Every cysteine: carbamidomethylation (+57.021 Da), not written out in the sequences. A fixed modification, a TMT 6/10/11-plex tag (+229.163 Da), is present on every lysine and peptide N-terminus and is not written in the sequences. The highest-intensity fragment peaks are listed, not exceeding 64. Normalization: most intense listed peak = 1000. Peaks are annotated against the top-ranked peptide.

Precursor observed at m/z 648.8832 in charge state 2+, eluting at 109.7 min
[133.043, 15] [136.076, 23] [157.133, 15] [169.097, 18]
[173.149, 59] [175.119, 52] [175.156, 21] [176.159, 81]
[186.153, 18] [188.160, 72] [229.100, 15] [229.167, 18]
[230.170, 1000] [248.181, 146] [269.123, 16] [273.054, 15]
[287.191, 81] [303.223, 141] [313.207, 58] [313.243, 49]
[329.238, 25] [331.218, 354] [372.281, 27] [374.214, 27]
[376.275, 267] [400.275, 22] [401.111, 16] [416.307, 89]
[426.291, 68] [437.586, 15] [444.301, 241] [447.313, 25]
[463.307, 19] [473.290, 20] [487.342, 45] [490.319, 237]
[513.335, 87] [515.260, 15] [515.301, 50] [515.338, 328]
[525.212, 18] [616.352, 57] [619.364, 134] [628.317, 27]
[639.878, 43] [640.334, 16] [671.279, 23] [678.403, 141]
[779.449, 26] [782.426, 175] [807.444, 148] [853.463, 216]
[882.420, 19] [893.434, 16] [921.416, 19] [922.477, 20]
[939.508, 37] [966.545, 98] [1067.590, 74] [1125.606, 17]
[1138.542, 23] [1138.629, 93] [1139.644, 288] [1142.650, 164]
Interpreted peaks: y1 at 376.28 | y2 at 490.32 | y3 at 619.36 | y4 at 782.43 | y5 at 853.46 | y6 at 966.55 | b1 at 331.22 | b2 at 444.30 | b3 at 515.34 | b4 at 678.40 | b5 at 807.44 | y2-NH3 at 473.29 | b2-H2O at 426.29 | a1 at 303.22 | a2 at 416.31 | a3 at 487.34 | a5 at 779.45 | prec-H2O 2+ at 639.88 | immonium Y at 136.08 | whole tag at 230.17
ID: TIAYENK
ID confidence: 0.99
PTMs: only the fixed ones
Monoisotopic mass: 1295.7491 Da
Precursor mass error: +2.1 ppm
Explained intensity: 66%
Cleavages seen: 6 of 6
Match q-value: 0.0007
Protein: Galectin-3-binding protein (LGALS3BP, Q08380)
Order taken from the database: none

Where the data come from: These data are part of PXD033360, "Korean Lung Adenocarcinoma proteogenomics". Sample: Homo sapiens. Enzyme used for proteolysis: trypsin. Fragment spectra were generated by HCD and measured on Q Exactive.